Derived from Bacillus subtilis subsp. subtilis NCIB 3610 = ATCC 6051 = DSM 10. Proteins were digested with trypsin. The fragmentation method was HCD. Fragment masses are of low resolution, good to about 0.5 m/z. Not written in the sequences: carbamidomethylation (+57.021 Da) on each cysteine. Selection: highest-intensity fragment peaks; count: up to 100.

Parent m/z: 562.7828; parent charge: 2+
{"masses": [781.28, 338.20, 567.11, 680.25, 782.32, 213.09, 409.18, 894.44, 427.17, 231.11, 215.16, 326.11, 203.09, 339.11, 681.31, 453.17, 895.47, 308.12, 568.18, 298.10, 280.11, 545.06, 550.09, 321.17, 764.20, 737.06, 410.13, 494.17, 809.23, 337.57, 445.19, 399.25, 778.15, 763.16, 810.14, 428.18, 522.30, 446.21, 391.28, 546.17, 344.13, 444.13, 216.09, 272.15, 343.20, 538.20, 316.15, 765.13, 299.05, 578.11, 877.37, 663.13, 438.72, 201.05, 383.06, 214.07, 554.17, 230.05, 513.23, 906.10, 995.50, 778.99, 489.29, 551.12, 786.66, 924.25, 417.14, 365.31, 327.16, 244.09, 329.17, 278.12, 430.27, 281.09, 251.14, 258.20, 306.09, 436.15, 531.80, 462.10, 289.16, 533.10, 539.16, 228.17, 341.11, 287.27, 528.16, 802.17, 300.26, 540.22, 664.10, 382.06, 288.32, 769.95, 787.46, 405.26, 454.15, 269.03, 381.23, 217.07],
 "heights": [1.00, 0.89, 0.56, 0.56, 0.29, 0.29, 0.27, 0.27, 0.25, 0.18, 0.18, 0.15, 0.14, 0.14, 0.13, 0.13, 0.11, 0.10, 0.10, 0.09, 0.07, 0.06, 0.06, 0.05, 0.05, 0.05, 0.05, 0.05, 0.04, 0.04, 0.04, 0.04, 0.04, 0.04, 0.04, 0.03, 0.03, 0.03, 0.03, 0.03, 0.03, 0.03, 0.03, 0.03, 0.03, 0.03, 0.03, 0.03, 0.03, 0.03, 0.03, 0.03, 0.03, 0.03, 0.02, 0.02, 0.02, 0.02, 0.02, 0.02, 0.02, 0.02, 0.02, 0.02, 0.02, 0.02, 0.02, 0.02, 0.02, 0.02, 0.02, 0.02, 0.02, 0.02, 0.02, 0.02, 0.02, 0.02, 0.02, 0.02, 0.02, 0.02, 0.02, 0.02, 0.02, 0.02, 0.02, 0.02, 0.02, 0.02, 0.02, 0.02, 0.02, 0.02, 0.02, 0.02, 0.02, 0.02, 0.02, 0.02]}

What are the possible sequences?
ETITLNDYR, confident

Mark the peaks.
ion	m/z
a2	203.09
b2-H2O	213.09
b2	231.11
a3	316.15
y2-NH3	321.17
b3-H2O	326.11
y2	338.20
b3	344.13
b4-H2O	427.17
b4-H2O M+1	428.18
b4	445.19
y3	453.17
y3 M+1	454.15
y4	567.11
y4 M+1	568.18
y5	680.25
y5 M+1	681.31
y6	781.28
y6 M+1	782.32
y7-NH3	877.37
y7	894.44
y7 M+1	895.47
y8	995.50

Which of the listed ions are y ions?
y2, y3, y4, y5, y6, y7 and y8.